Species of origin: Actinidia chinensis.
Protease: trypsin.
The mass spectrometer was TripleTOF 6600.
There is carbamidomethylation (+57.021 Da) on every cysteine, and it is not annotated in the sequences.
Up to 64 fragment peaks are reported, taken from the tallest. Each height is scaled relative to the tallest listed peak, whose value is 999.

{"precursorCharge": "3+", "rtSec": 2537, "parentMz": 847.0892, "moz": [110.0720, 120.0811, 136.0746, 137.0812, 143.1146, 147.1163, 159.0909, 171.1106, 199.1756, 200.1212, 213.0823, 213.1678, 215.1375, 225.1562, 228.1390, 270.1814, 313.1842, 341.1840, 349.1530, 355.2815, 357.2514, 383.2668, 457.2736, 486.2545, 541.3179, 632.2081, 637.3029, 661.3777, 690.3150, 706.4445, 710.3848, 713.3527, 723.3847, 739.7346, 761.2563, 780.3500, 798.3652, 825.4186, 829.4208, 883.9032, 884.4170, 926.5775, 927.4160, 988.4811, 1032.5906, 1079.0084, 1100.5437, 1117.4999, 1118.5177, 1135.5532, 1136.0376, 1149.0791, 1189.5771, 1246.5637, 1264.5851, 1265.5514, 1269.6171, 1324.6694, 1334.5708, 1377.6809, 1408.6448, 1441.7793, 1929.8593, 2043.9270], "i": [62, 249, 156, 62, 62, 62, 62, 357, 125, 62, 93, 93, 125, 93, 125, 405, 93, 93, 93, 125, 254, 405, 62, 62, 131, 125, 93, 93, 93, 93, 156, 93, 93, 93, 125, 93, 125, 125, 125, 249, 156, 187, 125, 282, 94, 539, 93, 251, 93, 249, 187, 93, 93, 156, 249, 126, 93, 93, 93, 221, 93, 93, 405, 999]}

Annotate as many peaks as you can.
| m/z | ion |
|---|---|
| 357.2514 | y3 |
| 710.3848 | y6 |
| 825.4186 | y7 |
| 988.4811 | y8 |
| 1117.4999 | y9 |
| 1264.5851 | y10 |
| 1377.6809 | y11 |
| 883.9032 | y15++ |
| 1929.8593 | y16 |
| 2043.9270 | y17 |
| 1079.0084 | y18++ |
| 1135.5532 | y19++ |
| 171.1106 | b2 |
| 270.1814 | b3 |
| 383.2668 | b4 |
| 1246.5637 | y10-H2O |
| 349.1530 | internal-NYA |
| 110.0720 | H immonium |
| 120.0811 | F immonium |
| 136.0746 | Y immonium |

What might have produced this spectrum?
GLVLINYATGCIFEYDSEHPLK
Probability: 99%
Other possibilities: none in contention